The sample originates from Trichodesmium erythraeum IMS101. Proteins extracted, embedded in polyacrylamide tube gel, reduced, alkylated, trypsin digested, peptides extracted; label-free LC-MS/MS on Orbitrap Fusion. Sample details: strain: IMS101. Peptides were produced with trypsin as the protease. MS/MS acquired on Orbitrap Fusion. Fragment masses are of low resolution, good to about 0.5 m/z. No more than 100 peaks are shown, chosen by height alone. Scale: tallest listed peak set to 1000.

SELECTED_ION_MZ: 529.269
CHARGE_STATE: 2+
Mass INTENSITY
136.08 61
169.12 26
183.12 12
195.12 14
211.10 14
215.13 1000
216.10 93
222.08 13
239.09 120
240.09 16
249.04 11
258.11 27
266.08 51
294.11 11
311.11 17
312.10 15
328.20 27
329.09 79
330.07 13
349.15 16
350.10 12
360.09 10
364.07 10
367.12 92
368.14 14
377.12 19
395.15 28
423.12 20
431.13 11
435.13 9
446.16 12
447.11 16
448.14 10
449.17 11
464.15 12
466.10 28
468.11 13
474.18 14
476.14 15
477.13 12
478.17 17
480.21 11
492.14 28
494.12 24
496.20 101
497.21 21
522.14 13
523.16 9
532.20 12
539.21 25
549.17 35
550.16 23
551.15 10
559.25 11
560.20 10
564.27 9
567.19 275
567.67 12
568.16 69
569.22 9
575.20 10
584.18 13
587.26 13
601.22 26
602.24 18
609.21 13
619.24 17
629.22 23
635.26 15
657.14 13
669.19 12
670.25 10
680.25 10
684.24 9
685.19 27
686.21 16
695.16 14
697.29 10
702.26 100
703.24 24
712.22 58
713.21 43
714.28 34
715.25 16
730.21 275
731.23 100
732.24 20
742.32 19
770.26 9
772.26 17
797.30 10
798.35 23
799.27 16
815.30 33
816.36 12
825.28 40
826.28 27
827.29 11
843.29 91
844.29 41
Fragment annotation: 215.13 (y2 +PV), 328.20 (y3 +L), 239.09 (b2 +TH), 367.12 (b3 +Q), 496.20 (b4 +E), 567.19 (b5 +A), 730.21 (b6 +Y), 843.29 (b7 +L), 549.17 (b5-H2O), 712.22 (b6-H2O), 825.28 (b7-H2O), 539.21 (a5), 702.26 (a6), 136.08 (imm Y), 368.14 (b3+i), 497.21 (b4+i), 731.23 (b6+i), 844.29 (b7+i)
Proposed sequence: THQEAYLPV
Confidence: 99%
PTMs: none | Theoretical neutral mass: 1056.5240 Da | Matched intensity: 62% | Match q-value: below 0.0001 | Taxon: Trichodesmium erythraeum | Observed mass: 1056.523 Da | Stretches of unproven order: T1-H2, P8-V9